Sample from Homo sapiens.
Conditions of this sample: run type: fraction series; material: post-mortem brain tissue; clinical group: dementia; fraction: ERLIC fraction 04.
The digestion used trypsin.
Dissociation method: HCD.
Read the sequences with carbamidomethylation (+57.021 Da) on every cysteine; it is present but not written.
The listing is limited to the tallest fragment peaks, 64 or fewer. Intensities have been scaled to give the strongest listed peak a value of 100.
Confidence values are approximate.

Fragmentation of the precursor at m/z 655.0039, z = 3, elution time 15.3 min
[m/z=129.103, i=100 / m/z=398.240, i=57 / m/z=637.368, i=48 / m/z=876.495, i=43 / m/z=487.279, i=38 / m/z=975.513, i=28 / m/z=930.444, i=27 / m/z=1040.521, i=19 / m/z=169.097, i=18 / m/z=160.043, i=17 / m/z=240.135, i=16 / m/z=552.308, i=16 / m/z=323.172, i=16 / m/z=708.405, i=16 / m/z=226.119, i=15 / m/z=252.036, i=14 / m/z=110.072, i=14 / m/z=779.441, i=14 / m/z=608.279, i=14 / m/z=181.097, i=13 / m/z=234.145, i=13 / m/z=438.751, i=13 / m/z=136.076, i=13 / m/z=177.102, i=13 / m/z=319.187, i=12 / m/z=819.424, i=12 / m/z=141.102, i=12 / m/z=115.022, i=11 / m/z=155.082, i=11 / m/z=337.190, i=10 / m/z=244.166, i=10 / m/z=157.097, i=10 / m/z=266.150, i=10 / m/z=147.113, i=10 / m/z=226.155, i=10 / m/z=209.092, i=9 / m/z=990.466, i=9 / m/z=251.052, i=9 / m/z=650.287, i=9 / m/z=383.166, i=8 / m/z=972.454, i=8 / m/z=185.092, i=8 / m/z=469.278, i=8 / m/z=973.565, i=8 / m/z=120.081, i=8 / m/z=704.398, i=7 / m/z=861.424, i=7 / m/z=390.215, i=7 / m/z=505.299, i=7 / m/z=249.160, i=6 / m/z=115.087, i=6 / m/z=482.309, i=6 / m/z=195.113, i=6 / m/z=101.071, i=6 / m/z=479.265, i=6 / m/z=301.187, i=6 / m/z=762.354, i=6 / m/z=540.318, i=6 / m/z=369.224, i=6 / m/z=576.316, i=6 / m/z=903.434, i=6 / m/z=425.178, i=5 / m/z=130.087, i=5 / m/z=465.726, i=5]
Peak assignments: Q immonium (101.071) | H immonium (110.072) | y(1)-H2O (129.103) | y(1)-NH3 (130.087) | y(1) (147.113) | int APG (226.119) | y(2)-H2O (226.155) | int PAA (240.135) | y(2) (244.166) | int PPA (266.150) | y(3) (301.187) | y(7)²⁺ (319.187) | int PQP (323.172) | int PPAA (337.190) | y(4) (398.240) | b(4) (425.178) | y(10)²⁺ (438.751) | y(5) (469.278) | int PQPGV (479.265) | y(11)²⁺ (487.279) | y(6) (540.318) | y(7) (637.368) | b(6) (650.287) | y(8) (708.405) | y(9) (779.441) | y(10) (876.495) | b(9) (903.434) | b(10)-H2O (972.454) | b(10) (990.466)
Leading candidate: (ac)-GSTHPQPGVSPPAAPAAPGPK, probability 99%
PTMs: acetylation on the N-terminus; Bonds covered: 14 of 20; Protein's organism: Homo sapiens; Precursor neutral mass: 1961.990 Da